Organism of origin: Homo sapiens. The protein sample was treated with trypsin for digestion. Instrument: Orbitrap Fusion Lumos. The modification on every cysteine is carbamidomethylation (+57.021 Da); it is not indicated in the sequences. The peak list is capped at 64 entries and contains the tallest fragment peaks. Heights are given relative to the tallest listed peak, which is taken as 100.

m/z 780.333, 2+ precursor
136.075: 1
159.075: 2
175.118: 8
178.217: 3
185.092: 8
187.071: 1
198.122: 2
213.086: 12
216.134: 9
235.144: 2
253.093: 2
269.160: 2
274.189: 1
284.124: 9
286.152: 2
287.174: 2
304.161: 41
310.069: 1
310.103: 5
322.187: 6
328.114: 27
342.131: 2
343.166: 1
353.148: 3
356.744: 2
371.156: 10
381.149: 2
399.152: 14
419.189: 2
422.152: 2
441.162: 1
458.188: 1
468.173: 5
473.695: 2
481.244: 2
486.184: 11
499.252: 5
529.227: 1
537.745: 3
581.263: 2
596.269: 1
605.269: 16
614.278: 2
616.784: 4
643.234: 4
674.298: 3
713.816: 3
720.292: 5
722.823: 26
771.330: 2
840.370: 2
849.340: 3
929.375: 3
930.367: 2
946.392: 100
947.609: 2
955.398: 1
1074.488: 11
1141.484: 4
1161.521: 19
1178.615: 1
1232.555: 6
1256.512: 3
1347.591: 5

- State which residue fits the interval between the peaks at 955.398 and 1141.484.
  The two peaks differ by 186.086; this matches tryptophan (W), residue mass 186.079.

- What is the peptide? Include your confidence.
  1. DPDASKPEDWDER [near certain]

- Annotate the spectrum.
  159.075: internal AS; 175.118: y1; 185.092: a2; 187.071: internal DA; 198.122: internal SK-H2O; 213.086: b2; 216.134: internal SK; 269.160: internal ASK-H2O; 284.124: internal PDA; 286.152: y2-H2O; 287.174: internal ASK; 304.161: y2; 310.103: b3-H2O; 328.114: b3; 342.131: internal PED; 371.156: a4; 399.152: b4; 419.189: y3; 458.188: a5; 468.173: b5-H2O; 473.695: y7++; 486.184: b5; 499.252: internal PDASK; 537.745: y8++; 581.263: y9++; 596.269: b6-H2O; 605.269: y4; 614.278: b6; 616.784: y10++; 643.234: internal PEDWD; 674.298: y11++; 713.816: y12-H2O++; 720.292: y5; 722.823: y12++; 771.330: precursor-H2O++; 840.370: b8; 849.340: y6; 929.375: y7-NH3; 946.392: y7; 955.398: b9; 1074.488: y8; 1141.484: b10; 1161.521: y9; 1232.555: y10; 1256.512: b11; 1347.591: y11

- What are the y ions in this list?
  y1, y2, y3, y4, y5, y6, y7, y8, y9, y10, y11 and y12.

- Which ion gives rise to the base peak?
  m/z 946.392, ion y7, the last 7 residues (PEDWDER), charge 1+.

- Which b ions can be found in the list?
  b2, b3, b4, b5, b6, b8, b9, b10 and b11.